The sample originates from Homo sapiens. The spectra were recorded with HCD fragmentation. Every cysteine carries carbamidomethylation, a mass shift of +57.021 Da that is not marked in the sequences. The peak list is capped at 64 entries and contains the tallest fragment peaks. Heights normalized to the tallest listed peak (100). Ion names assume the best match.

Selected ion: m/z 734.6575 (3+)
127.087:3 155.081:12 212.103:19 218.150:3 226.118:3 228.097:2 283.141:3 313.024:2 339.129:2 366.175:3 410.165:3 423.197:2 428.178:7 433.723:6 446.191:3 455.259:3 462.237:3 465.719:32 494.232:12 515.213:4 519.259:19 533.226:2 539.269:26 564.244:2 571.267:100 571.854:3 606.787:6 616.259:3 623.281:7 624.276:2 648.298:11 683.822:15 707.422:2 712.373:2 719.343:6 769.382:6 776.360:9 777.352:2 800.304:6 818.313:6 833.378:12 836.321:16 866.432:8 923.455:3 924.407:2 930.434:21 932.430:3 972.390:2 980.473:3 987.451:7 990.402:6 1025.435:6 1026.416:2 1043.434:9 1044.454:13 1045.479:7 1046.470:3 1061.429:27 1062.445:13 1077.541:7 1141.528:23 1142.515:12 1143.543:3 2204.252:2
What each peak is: 127.087: internal PG-CO | 155.081: internal PG | 212.103: internal PGG | 218.150: y2 | 226.118: internal PGA | 228.097: b3-H2O | 283.141: internal GAPG | 366.175: internal PGGPG | 423.197: internal PGGPGG | 428.178: b5-H2O | 433.723: y10-CH4SO(2+) | 446.191: b5 | 455.259: y5-CH4SO | 462.237: y4 | 465.719: y10(2+) | 494.232: y11(2+) | 515.213: b6-H2O | 519.259: y5 | 533.226: b6 | 539.269: y13-CH4SO(2+) | 571.267: y13(2+) | 606.787: y14(2+) | 648.298: y6 | 683.822: y16(2+) | 719.343: y7 | 769.382: y9-CH4SO | 776.360: y8 | 818.313: b9-H2O | 833.378: y9 | 836.321: b9 | 866.432: y10-CH4SO | 923.455: y11-CH4SO | 930.434: y10 | 972.390: b11-H2O | 980.473: y12-CH4SO | 987.451: y11 | 990.402: b11 | 1043.434: b12-H2O | 1061.429: b12 | 1141.528: y13
Matches:
1. SGTEASSTDPGAPGGPGGAEGPM[+15.9949]AK (99%)
Formula: C88H140N26O38S | Mass error: -1.6 ppm | From protein: Ubiquitin-conjugating enzyme E2 S (UBE2S, Q16763) | Location: 173-197 | Order taken from the database: S1-A5, S7-D9, P10-G11, P13-G14, P22-M23, A24-K25